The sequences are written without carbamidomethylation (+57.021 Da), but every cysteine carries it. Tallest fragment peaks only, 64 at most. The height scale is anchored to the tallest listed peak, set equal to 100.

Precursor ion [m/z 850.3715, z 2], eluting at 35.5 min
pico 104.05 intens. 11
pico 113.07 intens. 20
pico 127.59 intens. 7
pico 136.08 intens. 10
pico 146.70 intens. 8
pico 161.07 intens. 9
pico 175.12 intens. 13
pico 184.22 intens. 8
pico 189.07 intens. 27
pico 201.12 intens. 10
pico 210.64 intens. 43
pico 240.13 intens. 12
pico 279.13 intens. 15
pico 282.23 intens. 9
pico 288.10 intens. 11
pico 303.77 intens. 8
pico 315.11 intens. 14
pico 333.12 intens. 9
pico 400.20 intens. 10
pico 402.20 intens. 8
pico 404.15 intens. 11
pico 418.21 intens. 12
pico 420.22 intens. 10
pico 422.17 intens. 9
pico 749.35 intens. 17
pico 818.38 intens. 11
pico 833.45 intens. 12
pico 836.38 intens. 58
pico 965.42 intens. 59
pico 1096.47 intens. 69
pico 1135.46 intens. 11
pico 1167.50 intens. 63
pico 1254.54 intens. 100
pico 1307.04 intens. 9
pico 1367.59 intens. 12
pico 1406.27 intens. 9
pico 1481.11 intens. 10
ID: GMGSLSAMESNTNSASR (0.99)
Modifications: none; Precursor error: -1.0 ppm; Intensity explained: 65%; Cleavages seen: 10 of 16; Precursor neutral mass: 1698.728 Da; Order taken from the database: G1-M2, G3-S4, N11-N13, S14-S16
Peak identities: 104.05 -> imm M, 161.07 -> a2, 175.12 -> y1, 189.07 -> b2, 201.12 -> internal SL, 315.11 -> b4-H2O, 333.12 -> b4, 420.22 -> y4, 749.35 -> y7, 818.38 -> y8-H2O, 836.38 -> y8, 965.42 -> y9, 1096.47 -> y10, 1167.50 -> y11, 1254.54 -> y12

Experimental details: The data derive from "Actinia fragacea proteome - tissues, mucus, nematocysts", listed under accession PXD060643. The origin of the sample is Actinia fragacea. Sample conditions: material: nematocysts; extract: SDT buffer protein extract, trypsin digest. Digestion protease: trypsin. Spectrometer: Q Exactive HF.